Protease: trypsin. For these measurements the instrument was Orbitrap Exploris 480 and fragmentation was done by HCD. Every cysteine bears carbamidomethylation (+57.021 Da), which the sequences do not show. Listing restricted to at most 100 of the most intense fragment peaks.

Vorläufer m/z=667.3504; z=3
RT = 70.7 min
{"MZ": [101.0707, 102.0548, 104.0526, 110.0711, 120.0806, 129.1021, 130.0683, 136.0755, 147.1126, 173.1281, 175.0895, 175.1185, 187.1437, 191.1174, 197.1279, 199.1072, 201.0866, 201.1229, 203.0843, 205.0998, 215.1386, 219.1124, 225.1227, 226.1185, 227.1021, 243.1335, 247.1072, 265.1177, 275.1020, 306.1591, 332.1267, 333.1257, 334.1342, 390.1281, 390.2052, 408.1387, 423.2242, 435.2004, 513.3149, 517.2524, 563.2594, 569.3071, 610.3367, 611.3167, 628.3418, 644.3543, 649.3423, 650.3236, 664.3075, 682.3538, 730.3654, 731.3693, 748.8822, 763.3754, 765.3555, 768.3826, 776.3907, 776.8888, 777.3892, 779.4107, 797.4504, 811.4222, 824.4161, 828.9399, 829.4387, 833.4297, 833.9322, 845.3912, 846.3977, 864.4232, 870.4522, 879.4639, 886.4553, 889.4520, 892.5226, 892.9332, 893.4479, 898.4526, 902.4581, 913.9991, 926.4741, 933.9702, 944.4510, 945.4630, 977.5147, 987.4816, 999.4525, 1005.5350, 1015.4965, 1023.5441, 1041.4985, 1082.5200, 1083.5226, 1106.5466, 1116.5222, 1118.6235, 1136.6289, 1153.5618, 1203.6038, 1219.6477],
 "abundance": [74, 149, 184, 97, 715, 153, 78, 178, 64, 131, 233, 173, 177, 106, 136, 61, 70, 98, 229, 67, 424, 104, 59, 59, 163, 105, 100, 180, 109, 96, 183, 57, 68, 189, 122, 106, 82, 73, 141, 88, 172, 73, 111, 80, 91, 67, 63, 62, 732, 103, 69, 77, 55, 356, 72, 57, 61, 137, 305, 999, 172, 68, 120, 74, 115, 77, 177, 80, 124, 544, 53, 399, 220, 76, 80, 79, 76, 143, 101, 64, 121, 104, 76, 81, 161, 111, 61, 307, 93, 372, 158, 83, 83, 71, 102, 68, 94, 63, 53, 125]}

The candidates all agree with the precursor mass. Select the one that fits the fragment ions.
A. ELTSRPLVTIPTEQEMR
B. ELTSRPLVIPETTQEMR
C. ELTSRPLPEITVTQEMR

The answer is C, ELTSRPLPEITVTQEMR. Counting the matched b and y ions gives 9 for A, 11 for B and 16 for C.

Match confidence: near certain
What each peak is: 664.3075 -> y5, 864.4232 -> y7, 215.1386 -> a2, 879.4639 -> y15^2+, 1023.5441 -> b9, 763.3754 -> y6, 1005.5350 -> b9-H2O, 104.0526 -> imm M, 175.1185 -> y1, 563.2594 -> y4, 797.4504 -> b7, 977.5147 -> y8, 102.0548 -> a1, 829.4387 -> y14^2+ isotope, 610.3367 -> b11-H2O^2+, 243.1335 -> b2, 306.1591 -> y2, 1136.6289 -> b10, 101.0707 -> imm Q, 828.9399 -> y14^2+, 435.2004 -> y3, 569.3071 -> b5-H2O, 1106.5466 -> y9, 1118.6235 -> b10-H2O, 225.1227 -> b2-H2O, 870.4522 -> y15-H2O^2+, 1203.6038 -> y10
Probably mixed in: MAELGTQLAHVDGGVPNMR/3 at m/z 666.00, with 203.0843 -> b2, 332.1267 -> b3, 517.2524 -> y4, 730.3654 -> y7, 845.3912 -> y8